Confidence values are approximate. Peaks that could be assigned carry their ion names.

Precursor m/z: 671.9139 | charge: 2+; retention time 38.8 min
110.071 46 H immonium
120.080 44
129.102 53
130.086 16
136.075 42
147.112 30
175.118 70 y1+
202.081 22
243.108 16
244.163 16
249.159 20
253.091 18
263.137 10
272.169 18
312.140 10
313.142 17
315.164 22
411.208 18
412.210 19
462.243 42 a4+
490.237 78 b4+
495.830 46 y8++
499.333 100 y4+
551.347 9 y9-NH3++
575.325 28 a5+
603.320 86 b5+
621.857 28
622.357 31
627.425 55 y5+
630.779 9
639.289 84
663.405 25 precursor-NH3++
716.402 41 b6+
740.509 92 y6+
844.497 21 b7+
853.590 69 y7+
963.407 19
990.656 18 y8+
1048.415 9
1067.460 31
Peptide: [-17.0265]-QLQHLLKPVKR (0.99)
Modifications: cyclisation to pyroglutamate on the N-terminus
Mass error: -8.4 ppm
Backbone bonds with an ion: 6 of 10
Residues whose order the peaks leave open: Q1-Q3, P8-K10

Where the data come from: Derived from Homo sapiens. Proteins were cut into peptides with trypsin. Ion dissociation was performed by HCD.